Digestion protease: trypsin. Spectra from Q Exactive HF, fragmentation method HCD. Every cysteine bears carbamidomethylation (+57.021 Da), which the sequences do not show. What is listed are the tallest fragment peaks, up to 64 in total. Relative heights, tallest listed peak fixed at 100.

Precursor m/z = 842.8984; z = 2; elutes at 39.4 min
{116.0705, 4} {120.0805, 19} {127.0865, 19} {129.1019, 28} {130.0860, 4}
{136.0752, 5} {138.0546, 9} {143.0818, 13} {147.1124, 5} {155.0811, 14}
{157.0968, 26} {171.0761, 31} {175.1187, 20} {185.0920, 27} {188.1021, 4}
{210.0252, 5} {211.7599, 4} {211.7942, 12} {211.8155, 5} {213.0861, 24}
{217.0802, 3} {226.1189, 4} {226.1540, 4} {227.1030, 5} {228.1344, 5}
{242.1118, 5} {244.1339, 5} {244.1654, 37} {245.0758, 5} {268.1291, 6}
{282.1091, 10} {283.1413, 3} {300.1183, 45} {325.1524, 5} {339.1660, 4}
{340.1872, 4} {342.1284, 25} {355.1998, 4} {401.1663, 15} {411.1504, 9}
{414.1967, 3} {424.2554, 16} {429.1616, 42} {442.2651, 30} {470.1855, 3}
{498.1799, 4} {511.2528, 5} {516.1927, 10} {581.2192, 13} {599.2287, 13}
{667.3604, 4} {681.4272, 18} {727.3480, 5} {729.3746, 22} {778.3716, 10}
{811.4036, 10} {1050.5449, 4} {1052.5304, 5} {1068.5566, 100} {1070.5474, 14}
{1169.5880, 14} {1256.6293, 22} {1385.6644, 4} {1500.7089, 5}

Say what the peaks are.
* 147.1124 = y1
* 244.1654 = y2
* 442.2651 = y4
* 729.3746 = y7
* 1068.5566 = y10
* 1169.5880 = y11
* 1256.6293 = y12
* 1385.6644 = y13
* 1500.7089 = y14
* 185.0920 = b2
* 300.1183 = b3
* 429.1616 = b4
* 516.1927 = b5
* 129.1019 = y1-H2O
* 130.0860 = y1-NH3
* 226.1540 = y2-H2O
* 424.2554 = y4-H2O
* 1050.5449 = y10-H2O
* 282.1091 = b3-H2O
* 411.1504 = b4-H2O
* 498.1799 = b5-H2O
* 599.2287 = b6-H2O
* 157.0968 = a2
* 401.1663 = a4
* 213.0861 = internal-PD
* 217.0802 = internal-ES
* 227.1030 = internal-PE
* 245.0758 = internal-DE
* 340.1872 = internal-PEL
* 342.1284 = internal-PDE

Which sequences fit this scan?
- SPDESTPELSAEPTPK, near certain, 99%

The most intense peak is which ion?
The ion at m/z 1068.5566 is y10, corresponding to the last 10 residues (PELSAEPTPK), charge 1+.

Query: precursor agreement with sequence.
Error in ppm: -1.0 (calculated m/z 842.8992).

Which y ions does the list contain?
y1, y2, y4, y7, y10, y11, y12, y13 and y14.

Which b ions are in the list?
b2, b3, b4 and b5.